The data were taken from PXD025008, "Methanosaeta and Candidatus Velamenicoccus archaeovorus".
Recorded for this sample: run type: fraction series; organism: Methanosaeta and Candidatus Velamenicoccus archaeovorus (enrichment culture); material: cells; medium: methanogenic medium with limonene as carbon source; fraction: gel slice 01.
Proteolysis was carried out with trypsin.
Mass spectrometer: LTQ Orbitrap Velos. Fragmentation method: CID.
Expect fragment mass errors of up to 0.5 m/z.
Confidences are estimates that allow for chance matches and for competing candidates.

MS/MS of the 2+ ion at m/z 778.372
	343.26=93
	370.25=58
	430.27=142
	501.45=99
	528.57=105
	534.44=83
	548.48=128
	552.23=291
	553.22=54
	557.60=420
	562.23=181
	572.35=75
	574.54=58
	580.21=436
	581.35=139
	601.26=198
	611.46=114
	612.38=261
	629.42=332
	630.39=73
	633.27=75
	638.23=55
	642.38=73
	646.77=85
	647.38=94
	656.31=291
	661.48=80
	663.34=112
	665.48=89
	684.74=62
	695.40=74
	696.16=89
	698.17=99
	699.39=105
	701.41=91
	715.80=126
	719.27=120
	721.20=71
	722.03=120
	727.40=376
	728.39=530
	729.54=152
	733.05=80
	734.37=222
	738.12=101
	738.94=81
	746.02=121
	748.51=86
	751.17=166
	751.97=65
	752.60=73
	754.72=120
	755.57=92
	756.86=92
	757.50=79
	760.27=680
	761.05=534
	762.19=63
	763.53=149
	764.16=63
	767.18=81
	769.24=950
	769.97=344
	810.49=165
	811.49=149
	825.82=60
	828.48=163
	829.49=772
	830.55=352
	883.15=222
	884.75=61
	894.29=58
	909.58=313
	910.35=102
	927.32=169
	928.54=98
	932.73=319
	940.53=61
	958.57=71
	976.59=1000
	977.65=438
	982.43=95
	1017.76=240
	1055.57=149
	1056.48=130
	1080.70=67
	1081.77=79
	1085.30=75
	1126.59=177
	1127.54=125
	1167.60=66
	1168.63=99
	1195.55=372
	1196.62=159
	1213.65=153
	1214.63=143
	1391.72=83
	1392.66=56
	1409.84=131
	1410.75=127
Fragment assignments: y3 343.26; y4 430.27; y5 501.45; y6 629.42; y7 728.39; y8 829.49; y9 976.59; y10^2 557.60; y12^2 665.48; b5 580.21; b6 727.40; b7 828.48; b8 927.32; b9 1055.57; b10 1126.59; b11 1213.65; y6-NH3 612.38; y9-H2O 958.57; b5-H2O 562.23; b11-H2O 1195.55; b13-H2O 1391.72; a5 552.23; a6 699.39; precursor-H2O^2 769.24; b5 13C 581.35; y6 13C 630.39; y7 13C 729.54; y8 13C 830.55; y9 13C 977.65; b10 13C 1127.54; b11-H2O 13C 1196.62; b11 13C 1214.63
Peptide call: (pyro)-QDESHFTVQASPVK
Estimated probability: 99%
Modified residues: cyclisation to pyroglutamate on the N-terminus
Calculated monoisotopic mass: 1554.7314 Da
Share of listed intensity explained: 51%
Cleavages seen: 9 of 13
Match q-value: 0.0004